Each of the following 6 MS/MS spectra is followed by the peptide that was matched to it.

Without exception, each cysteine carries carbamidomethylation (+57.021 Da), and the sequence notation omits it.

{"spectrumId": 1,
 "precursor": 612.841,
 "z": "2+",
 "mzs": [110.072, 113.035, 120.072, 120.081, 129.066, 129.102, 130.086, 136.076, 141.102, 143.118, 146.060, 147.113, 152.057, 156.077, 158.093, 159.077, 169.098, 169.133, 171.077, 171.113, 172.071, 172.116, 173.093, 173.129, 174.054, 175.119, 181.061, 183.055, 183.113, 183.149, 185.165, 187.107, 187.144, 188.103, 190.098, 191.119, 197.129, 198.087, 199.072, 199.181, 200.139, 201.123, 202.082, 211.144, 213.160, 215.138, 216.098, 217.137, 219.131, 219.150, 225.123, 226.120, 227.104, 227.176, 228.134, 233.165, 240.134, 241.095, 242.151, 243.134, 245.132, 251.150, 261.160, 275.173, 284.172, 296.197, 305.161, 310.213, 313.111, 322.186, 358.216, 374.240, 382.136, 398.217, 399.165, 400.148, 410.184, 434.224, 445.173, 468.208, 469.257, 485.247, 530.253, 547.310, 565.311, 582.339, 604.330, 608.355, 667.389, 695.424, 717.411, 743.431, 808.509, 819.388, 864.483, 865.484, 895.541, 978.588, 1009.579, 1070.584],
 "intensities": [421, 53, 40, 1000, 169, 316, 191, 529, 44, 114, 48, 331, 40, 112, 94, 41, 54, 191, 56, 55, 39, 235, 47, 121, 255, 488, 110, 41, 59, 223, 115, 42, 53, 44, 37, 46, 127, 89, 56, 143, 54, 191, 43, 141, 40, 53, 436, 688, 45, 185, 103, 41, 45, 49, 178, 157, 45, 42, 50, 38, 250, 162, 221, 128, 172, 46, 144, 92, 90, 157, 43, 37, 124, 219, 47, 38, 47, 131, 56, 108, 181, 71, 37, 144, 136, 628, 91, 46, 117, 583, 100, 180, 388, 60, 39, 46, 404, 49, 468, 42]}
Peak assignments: 120.081 [F immonium], 582.339 [y4], 695.424 [y5], 175.119 [y1], 1009.579 [y8], 216.098 [b2], 895.541 [y7], 808.509 [y6], 469.257 [y3], 322.186 [y2], 305.161 [y2-NH3], 565.311 [y4-NH3], 158.093 [y1-NH3], 604.330 [p-NH3^2], 313.111 [b3-NH3], 198.087 [b2-H2O], 199.072 [b2-NH3], 399.165 [b4-H2O], 188.103 [a2], 400.148 [b4-NH3], 530.253 [b5]
What it could be:
#1 TNNSLILFFR	confident
Calculated mass: 1223.6663 Da
Explained intensity: 37%

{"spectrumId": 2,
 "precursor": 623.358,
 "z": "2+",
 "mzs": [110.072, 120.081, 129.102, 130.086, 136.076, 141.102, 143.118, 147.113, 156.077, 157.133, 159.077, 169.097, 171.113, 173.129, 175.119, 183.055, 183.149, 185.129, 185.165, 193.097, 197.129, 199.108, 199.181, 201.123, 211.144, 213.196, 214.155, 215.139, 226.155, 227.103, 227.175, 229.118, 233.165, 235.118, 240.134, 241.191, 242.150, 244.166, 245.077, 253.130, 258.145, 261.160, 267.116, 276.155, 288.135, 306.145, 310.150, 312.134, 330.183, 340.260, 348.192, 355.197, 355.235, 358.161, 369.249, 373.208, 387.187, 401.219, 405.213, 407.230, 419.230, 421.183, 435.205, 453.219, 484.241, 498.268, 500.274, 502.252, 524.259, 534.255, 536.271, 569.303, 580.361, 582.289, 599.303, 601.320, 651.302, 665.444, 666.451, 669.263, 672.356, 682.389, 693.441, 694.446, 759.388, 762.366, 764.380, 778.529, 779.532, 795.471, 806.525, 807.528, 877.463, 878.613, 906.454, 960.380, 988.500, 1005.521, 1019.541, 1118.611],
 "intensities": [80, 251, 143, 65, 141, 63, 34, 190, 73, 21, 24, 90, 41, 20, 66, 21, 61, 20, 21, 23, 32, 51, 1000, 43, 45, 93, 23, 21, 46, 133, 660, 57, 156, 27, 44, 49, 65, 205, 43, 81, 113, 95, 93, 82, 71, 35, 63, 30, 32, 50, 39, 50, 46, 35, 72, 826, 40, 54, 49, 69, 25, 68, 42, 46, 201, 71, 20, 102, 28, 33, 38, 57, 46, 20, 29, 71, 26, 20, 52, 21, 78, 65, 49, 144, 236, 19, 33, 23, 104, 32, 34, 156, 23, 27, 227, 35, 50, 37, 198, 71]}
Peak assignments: 199.181 [a2], 373.208 [y3], 227.175 [b2], 120.081 [F immonium], 759.388 [y7], 906.454 [y8], 484.241 [y4-H2O], 1019.541 [y9], 147.113 [y1], 233.165 [int(IF-CO)], 129.102 [y1-H2O], 227.103 [int(EP)], 258.145 [y2-H2O], 502.252 [y4], 261.160 [int(IF)], 276.155 [y2], 672.356 [y6], 288.135 [int(FSA-H2O)], 601.320 [y5], 130.086 [y1-NH3], 229.118 [int(VE)], 199.108 [int(EP-CO)], 355.197 [y3-H2O], 340.260 [b3], 405.213 [int(FSAV)], 201.123 [int(VE-CO)], 171.113 [int(AV)], 387.187 [int(SAVE)], 348.192 [int(IFS)], 306.145 [int(FSA)], 143.118 [int(AV-CO)], 330.183 [int(IFS-H2O)], 419.230 [int(IFSA)], 159.077 [int(SA)]
What it could be:
#1 IIIFSAVEPEK	confident
Calculated mass: 1244.7016 Da
Explained intensity: 61%

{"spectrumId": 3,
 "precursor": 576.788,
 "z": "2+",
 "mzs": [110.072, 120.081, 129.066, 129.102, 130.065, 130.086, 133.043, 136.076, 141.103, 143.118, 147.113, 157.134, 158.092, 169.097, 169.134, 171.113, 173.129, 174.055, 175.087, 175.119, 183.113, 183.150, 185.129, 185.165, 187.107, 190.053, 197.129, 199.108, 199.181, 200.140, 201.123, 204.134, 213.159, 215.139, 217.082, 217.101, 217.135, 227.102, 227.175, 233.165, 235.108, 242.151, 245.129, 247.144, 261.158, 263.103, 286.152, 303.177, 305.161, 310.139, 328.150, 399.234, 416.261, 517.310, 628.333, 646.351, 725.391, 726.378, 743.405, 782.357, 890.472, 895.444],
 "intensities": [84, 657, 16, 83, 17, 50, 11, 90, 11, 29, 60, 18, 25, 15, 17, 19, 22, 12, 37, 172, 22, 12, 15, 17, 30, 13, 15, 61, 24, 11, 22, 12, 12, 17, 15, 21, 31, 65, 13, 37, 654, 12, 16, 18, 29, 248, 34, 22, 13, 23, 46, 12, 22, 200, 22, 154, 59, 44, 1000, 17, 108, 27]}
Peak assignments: 743.405 [y6], 120.081 [F immonium], 235.108 [a2], 263.103 [b2], 517.310 [y4], 175.119 [y1], 646.351 [y5], 890.472 [y7], 227.102 [int(PE)], 199.108 [int(PE-CO)], 725.391 [y6-H2O], 328.150 [int(PET)], 726.378 [y6-NH3], 286.152 [y2-NH3], 217.135 [int(FP-CO)], 158.092 [y1-NH3], 310.139 [int(PET-H2O)], 416.261 [y3], 303.177 [y2], 215.139 [int(TL)], 245.129 [int(FP)], 197.129 [int(TL-H2O)], 242.151 [int(LQ)], 399.234 [y3-NH3]
What it could be:
#1 DFFPETLQR	confident
Calculated mass: 1151.5611 Da
Explained intensity: 79%

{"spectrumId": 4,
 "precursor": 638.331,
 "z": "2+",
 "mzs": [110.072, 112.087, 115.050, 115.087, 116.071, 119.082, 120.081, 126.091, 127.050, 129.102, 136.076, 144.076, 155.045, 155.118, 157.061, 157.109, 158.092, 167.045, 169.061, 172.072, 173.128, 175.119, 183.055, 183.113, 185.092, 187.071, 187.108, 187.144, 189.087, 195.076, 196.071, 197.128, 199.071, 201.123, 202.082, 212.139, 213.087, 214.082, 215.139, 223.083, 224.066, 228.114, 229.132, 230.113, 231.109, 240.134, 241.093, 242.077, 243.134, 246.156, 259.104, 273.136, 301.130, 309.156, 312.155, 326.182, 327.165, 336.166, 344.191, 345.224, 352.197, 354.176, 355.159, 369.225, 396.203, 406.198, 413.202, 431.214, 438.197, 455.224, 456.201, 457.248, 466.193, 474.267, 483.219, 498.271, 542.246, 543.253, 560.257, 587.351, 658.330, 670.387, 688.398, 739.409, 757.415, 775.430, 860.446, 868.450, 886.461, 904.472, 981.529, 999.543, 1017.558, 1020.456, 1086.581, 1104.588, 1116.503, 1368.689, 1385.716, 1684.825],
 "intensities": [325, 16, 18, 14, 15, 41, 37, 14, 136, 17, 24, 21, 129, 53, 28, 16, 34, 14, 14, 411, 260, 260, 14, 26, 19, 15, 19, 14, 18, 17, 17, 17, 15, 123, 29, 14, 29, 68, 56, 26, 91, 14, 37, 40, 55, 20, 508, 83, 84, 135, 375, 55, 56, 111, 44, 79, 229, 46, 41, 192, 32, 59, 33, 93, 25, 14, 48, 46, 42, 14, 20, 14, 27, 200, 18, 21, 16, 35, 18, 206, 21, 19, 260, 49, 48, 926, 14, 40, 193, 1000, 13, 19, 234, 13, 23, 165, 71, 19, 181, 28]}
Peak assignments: 904.472 [y8], 775.430 [y7], 241.093 [b3-H2O], 172.072 [b2], 259.104 [b3], 173.128 [int(SL-CO)], 175.119 [y1], 688.398 [y6], 1017.558 [y9], 587.351 [y5], 474.267 [y4], 886.461 [y8-H2O], 345.224 [y3], 1104.588 [y10], 246.156 [y2], 155.045 [b2-NH3], 201.123 [int(SL)], 243.134 [int(LE)], 242.077 [b3-NH3], 354.176 [b4-H2O], 215.139 [int(TL)], 231.109 [a3], 757.415 [y7-H2O], 431.214 [int(LEST)], 229.132 [y2-NH3], 158.092 [y1-NH3], 355.159 [b4-NH3], 202.082 [int(NS)], 183.113 [int(SL-H2O)], 1086.581 [y10-H2O], 144.076 [a2], 670.387 [y6-H2O], 999.543 [y9-H2O], 189.087 [int(ST)], 483.219 [b5-H2O], 197.128 [int(TL-H2O)], 112.087 [R-NH3 immonium], 157.109 [y1-H2O], 187.144 [int(TL-CO)]
What it could be:
#1 GNSLESTLEVAR	confident
Calculated mass: 1274.6466 Da
Explained intensity: 70%

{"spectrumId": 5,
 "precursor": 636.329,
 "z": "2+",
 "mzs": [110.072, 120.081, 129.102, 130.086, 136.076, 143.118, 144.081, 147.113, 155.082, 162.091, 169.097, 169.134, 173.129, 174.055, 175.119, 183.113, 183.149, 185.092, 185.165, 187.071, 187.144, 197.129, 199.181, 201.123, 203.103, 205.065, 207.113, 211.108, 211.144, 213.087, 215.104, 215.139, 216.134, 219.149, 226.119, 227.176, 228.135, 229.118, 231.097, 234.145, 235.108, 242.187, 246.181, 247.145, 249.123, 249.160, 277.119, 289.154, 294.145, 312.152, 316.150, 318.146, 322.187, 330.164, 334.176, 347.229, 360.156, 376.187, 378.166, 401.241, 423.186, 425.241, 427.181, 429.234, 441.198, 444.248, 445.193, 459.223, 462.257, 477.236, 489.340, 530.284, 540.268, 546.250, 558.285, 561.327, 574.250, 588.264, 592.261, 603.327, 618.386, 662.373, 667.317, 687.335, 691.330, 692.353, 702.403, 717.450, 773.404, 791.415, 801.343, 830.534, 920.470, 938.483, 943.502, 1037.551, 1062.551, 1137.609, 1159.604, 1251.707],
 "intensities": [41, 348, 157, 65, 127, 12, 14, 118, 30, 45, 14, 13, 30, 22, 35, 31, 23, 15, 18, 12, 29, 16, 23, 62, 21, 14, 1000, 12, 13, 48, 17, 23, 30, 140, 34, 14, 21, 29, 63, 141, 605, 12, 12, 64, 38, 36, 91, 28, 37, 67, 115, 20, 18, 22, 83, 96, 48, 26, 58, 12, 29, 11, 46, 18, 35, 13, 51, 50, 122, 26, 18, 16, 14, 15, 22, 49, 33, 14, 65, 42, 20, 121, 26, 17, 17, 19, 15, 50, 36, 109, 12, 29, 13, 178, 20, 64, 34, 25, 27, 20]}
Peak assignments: 207.113 [a2], 235.108 [b2], 120.081 [F immonium], 938.483 [y8], 129.102 [y1-H2O], 234.145 [y2], 219.149 [int(FV-CO)], 462.257 [y4], 662.373 [y6], 147.113 [y1], 316.150 [int(TVD)], 791.415 [y7], 347.229 [y3], 277.119 [int(FE)], 334.176 [b3], 130.086 [y1-NH3], 1037.551 [y9], 247.145 [int(FV)], 231.097 [int(ET)], 201.123 [int(TV)], 378.166 [int(FET)], 445.193 [int(ETVD)], 561.327 [y5], 213.087 [int(ET-H2O)], 360.156 [int(FET-H2O)], 249.123 [int(FE-CO)], 773.404 [y7-H2O], 183.113 [int(TV-H2O)], 216.134 [y2-H2O], 173.129 [int(TV-CO)], 229.118 [int(DI)], 477.236 [int(VFET)], 376.187 [int(VFE)], 330.164 [int(ETV)], 203.103 [int(ET-CO)], 429.234 [int(TVDI)], 215.104 [int(VD)], 444.248 [y4-H2O], 920.470 [y8-H2O]
What it could be:
#1 SFVFETVDISK	confident
Calculated mass: 1270.6445 Da
Explained intensity: 73%

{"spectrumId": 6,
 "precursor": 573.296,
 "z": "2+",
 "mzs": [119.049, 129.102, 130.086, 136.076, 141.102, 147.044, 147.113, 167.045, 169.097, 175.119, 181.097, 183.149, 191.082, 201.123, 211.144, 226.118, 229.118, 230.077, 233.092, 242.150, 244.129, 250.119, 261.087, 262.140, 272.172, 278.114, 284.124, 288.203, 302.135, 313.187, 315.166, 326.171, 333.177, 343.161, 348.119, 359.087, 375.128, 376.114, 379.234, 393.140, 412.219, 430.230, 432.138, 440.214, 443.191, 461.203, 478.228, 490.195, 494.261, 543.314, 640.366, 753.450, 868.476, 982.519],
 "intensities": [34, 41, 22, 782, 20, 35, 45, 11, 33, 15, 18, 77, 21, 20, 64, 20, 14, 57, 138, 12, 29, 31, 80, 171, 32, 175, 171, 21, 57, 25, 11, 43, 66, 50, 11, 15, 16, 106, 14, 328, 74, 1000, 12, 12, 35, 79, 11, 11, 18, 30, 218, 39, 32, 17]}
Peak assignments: 430.230 [y4], 136.076 [Y immonium], 393.140 [b3], 640.366 [y6], 278.114 [b2], 284.124 [int(PAD)], 262.140 [y2], 376.114 [b3-NH3], 261.087 [b2-NH3], 183.149 [int(LP-CO)], 412.219 [y4-H2O], 333.177 [y3], 211.144 [int(LP)], 230.077 [int(ND)], 343.161 [int(NDL)], 147.113 [y1], 326.171 [int(DLP)], 129.102 [y1-H2O], 753.450 [y7], 169.097 [int(PA)], 868.476 [y8], 250.119 [a2], 543.314 [y5], 244.129 [y2-H2O], 130.086 [y1-NH3], 201.123 [int(DL-CO)], 141.102 [int(PA-CO)], 494.261 [int(PIPAD)], 982.519 [y9], 375.128 [b3-H2O], 229.118 [int(DL)], 379.234 [int(PIPA)], 440.214 [int(NDLP)], 315.166 [y3-H2O]
What it could be:
#1 YNDLPIPADK	confident
Calculated mass: 1144.5764 Da
Explained intensity: 86%

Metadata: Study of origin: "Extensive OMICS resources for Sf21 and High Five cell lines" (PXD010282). The study's record names Spodoptera frugiperda and Trichoplusia ni. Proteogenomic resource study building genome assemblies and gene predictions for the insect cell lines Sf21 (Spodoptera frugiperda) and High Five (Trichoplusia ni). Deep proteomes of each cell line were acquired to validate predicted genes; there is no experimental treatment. Proteolytic enzyme: trypsin. Peaks come from MaxQuant's processed lists, in which most multiply charged fragments are given as 1+.